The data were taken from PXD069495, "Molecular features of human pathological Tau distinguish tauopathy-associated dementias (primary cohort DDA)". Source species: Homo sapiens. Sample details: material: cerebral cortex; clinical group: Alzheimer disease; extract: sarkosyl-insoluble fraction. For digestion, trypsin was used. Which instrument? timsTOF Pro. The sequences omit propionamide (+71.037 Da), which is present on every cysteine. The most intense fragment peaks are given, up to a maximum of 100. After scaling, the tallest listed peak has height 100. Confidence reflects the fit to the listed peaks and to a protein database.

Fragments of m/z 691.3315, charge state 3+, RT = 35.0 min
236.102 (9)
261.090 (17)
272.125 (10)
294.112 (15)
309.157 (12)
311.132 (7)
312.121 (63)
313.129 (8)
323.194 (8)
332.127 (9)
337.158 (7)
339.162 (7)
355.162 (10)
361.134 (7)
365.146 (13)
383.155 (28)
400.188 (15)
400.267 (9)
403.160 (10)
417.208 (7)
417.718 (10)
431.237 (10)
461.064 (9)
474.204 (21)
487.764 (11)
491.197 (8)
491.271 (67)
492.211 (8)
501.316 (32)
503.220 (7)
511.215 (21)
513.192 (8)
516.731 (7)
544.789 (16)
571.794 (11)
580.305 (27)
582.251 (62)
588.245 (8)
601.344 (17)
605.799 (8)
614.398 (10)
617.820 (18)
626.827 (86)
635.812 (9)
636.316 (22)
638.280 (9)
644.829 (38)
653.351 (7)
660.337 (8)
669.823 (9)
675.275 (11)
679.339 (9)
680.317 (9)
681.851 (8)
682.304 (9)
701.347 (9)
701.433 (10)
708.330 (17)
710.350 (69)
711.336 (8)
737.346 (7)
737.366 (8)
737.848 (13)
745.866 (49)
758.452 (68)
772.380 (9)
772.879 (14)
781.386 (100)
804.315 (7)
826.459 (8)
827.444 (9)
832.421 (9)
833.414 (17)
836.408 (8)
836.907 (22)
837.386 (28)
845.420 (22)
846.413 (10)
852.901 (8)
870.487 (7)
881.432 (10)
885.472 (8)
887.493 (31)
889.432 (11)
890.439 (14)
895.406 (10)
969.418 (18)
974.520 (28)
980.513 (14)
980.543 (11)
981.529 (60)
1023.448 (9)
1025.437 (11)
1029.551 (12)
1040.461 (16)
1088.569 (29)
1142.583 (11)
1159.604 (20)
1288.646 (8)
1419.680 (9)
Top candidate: (pyro)-EAEAQAAMEANSEGSLTRPK [moderate]
Annotation:
261.090 → internal ME
272.125 → internal AEA
294.112 → b3-H2O
312.121 → b3
332.127 → internal AME
355.162 → a4
361.134 → internal SEGS
365.146 → b4-H2O
383.155 → b4
400.267 → y3
487.764 → y9 2+
501.316 → y4
511.215 → b5
544.789 → y10 2+
571.794 → y11-NH3 2+
580.305 → y11 2+
582.251 → b6
614.398 → y5
636.316 → y12-NH3 2+
644.829 → y12 2+
701.347 → y13-H2O 2+
701.433 → y6
710.350 → y13 2+
737.346 → y14-NH3 2+
737.848 → y14-NH3 2+ isotope
745.866 → y14 2+
758.452 → y7
772.380 → y15-H2O 2+
772.879 → y15-NH3 2+
781.386 → y15 2+
836.408 → y16-H2O 2+
836.907 → y16-NH3 2+
845.420 → y16 2+
887.493 → y8
974.520 → y9
1088.569 → y10
1142.583 → y11-NH3
1159.604 → y11
1288.646 → y12
1419.680 → y13